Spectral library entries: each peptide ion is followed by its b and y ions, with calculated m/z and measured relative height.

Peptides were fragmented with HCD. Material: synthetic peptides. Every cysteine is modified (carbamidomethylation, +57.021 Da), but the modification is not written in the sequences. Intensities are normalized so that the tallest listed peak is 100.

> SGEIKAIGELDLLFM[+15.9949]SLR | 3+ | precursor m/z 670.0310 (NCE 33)
145.061	7	b2
175.119	12	y1
274.103	21	b3
288.203	3	y2
335.173	15	y5^2
375.235	22	y3
387.187	9	b4
391.715	8	y6^2
443.237	7	b9^2
448.257	2	y7^2
499.779	4	b10^2
515.282	5	b5
522.270	29	y4
557.293	13	b11^2
586.320	12	b6
613.835	2	b12^2
669.339	100	y5
699.404	25	b7
756.425	6	b8
782.423	51	y6
885.468	32	b9
895.507	15	y7
998.552	5	b10
1010.534	15	y8
1113.579	61	b11
1226.663	18	b12

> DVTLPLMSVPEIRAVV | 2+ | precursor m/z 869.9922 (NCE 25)
118.086	1	y1
215.103	7	b2
217.155	1	y2
288.192	1	y3
316.150	57	b3
429.234	26	b4
444.293	10	y4
526.287	5	b5
557.377	4	y5
639.371	7	b6
655.879	100	y12^2
686.420	1	y6
712.421	18	y13^2
726.400	1	b13^2
761.919	7	b14^2
762.945	3	y14^2
770.412	12	b7
783.472	95	y7
811.453	9	b15^2
857.444	6	b8
882.541	15	y8
956.512	6	b9
969.573	33	y9
1100.613	14	y10
1213.697	5	y11
1295.692	1	b12
1310.750	79	y12
1423.834	1	y13

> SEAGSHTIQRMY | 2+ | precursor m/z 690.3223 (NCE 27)
182.081	5	y1
217.082	28	b2
288.119	7	b3
469.223	19	y3
474.740	22	y7^2
518.256	12	y8^2
534.265	27	b10^2
546.766	27	y9^2
569.231	16	b6
582.285	100	y10^2
597.281	29	y4
599.785	46	b11^2
646.806	7	y11^2
670.279	16	b7
710.365	30	y5
783.363	9	b8
811.413	61	y6
911.422	9	b9
948.472	33	y7
1035.504	12	y8
1092.526	22	y9
1163.563	19	y10

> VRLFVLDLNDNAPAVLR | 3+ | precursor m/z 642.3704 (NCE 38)
175.119	49	y1
256.177	5	b2
278.184	19	y5^2
288.203	14	y2
387.271	9	y3
458.309	21	y4
516.329	20	b4
555.361	100	y5
615.398	30	b5
626.398	16	y6
728.482	12	b6
740.441	21	y7
843.509	79	b7
855.468	14	y8
956.593	10	b8
969.511	8	y9
1185.663	6	b10